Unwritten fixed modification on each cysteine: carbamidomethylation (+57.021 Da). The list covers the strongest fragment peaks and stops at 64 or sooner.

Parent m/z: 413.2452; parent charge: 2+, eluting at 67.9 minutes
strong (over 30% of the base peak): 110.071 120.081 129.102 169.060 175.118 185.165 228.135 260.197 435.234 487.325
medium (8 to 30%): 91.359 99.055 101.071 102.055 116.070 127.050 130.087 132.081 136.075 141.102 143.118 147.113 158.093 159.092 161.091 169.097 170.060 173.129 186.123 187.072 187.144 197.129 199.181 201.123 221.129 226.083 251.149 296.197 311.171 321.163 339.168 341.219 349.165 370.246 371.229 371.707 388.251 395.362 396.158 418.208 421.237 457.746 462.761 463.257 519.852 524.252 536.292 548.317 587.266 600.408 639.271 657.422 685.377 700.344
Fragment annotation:
147.113 → y1
260.197 → y2
388.251 → y3
487.325 → y4
600.408 → y5
169.060 → b2
226.083 → b3
339.168 → b4
129.102 → y1-H2O
130.087 → y1-NH3
370.246 → y3-H2O
371.229 → y3-NH3
311.171 → a4
341.219 → internal LVQ
101.071 → immonium Q
Top hit: AN[Ammonia-loss]GLVQLK (75%)
Observed mass: 824.476 Da

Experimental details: The sample comes from Cupriavidus metallidurans CH34. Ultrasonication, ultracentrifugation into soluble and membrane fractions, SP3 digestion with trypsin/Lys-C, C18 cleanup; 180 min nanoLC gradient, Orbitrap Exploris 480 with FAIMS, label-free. Experimental condition: medium: Tris-buffered mineral salt medium with sodium gluconate. Proteolysis was carried out with trypsin. MS2 spectra: HCD, acquired on Orbitrap Exploris 480.